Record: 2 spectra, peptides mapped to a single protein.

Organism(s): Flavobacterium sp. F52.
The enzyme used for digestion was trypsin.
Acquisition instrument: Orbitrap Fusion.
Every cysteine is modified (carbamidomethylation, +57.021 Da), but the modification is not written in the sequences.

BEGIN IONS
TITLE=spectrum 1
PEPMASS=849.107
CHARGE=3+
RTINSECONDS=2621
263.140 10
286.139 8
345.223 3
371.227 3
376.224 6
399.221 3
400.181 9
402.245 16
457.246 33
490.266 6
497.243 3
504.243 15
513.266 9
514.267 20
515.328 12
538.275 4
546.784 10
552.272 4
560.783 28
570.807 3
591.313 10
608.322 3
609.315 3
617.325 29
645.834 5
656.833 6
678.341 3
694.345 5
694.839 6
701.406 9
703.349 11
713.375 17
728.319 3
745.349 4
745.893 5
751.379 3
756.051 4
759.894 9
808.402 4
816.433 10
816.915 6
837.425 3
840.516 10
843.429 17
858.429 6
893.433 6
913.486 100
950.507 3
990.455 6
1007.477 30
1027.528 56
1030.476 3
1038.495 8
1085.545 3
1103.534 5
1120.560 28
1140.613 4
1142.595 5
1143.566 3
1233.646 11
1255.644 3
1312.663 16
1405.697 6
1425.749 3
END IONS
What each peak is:
mz,ion
345.22,y(3) +GIR
402.25,y(4) +G
515.33,y(5) +I
701.41,y(6) +W
816.43,y(7) +D
913.49,y(8) +P
457.25,y(8)²⁺
1027.53,y(9) +N
514.27,y(9)²⁺
1140.61,y(10) +I
570.81,y(10)²⁺
1255.64,y(11) +N[Deamidated]
1312.66,y(12) +G
656.83,y(12)²⁺
1425.75,y(13) +I
713.38,y(13)²⁺
1085.55,y(20)²⁺
263.14,b(2) +YV
376.22,b(3) +I
490.27,b(4) +N
591.31,b(5) +T
678.34,b(6) +S
893.43,b(8) +TN
1007.48,b(9) +N
1120.56,b(10) +I
1233.65,b(11) +I
1405.70,b(13) +GN[Deamidated]
990.46,b(9)-NH3
1103.53,b(10)-NH3
843.43,p-NH3³⁺
286.14,internal IGN[Deamidated]
399.22,internal IIGN[Deamidated]
400.18,internal GN[Deamidated]IN
Candidates, best first:
* YVINTSTNNIIGN[Deamidated]INPDWIGGIR (99%)

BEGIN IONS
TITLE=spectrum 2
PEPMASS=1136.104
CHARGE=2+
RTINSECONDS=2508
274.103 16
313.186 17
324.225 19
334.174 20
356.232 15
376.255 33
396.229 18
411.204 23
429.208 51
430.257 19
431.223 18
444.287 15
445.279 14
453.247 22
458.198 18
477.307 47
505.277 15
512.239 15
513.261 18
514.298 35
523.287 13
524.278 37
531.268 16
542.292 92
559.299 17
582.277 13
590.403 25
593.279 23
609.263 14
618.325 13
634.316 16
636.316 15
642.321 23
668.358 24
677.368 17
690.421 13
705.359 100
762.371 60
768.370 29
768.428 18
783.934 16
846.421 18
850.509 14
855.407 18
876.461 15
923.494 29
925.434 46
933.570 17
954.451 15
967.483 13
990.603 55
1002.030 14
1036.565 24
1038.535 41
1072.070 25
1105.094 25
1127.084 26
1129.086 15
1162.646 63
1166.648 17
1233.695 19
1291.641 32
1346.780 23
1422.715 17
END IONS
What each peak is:
mz,ion
376.26,y(3) +TKK
477.31,y(4) +T
933.57,y(8)
990.60,y(9) +G
1162.65,y(11) +GN[Deamidated]
1233.70,y(12) +A
1346.78,y(13) +L
783.93,y(15)²⁺ +GY
1036.57,y(20)²⁺
1072.07,y(21)²⁺ +A
429.21,b(6)
542.29,b(7) +L
705.36,b(8) +Y
762.37,b(9) +G
925.43,b(10) +Y
1038.54,b(11) +L
411.20,b(6)-H2O
524.28,b(7)-H2O
514.30,a(7)
1127.08,p-H2O²⁺
334.17,internal LYG
Candidates, best first:
* GAAASALYGYLAGN[Deamidated]GVLMITTKK (98%)

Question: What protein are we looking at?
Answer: TonB-linked outer membrane protein, SusC/RagA family (SAMN02927916_3564, A0ABY0M307, Flavobacterium anhuiense).

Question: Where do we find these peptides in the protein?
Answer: GAAASALYGYLAGNGVLMITTKK (230-252), YVINTSTNNIIGNINPDWIGGIR (883-905).

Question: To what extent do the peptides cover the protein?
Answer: 4% coverage, from 46 of 1084 residues.